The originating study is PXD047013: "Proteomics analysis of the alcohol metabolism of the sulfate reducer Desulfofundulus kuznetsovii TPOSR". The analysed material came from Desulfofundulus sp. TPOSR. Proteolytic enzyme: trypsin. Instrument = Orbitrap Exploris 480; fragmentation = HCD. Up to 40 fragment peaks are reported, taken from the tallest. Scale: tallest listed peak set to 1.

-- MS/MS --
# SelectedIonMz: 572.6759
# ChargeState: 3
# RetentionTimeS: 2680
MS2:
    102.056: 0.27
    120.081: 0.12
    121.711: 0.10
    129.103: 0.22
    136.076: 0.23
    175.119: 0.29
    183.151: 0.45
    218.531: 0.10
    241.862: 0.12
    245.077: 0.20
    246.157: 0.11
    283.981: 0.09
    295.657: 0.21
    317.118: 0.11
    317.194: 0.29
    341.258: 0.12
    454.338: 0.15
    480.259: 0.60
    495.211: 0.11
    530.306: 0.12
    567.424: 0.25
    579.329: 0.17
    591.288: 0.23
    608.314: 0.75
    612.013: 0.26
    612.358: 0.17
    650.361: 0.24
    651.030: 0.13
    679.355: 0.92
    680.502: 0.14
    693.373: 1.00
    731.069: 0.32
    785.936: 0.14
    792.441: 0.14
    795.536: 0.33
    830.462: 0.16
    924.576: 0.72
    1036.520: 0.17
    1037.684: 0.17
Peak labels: 102.056: E immonium, 136.076: Y immonium, 175.119: y1, 245.077: int DE, 246.157: y2, 317.194: y3, 341.258: b3, 454.338: b4, 480.259: y4, 567.424: b5, 591.288: y5-NH3, 608.314: y5, 679.355: y6, 680.502: b6, 785.936: y14-NH3++, 792.441: y7, 795.536: b7, 924.576: b8, 1036.520: y9
What it could be:
1) KVLILLDELAQYAAR (0.99)
Explained intensity: 58%
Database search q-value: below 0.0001
Source protein: DUF7744 domain-containing protein (SAMN02745219_00714, A0A1M6CPV5)
Measured neutral mass: 1715.006 Da
Order taken from the database: K1-L3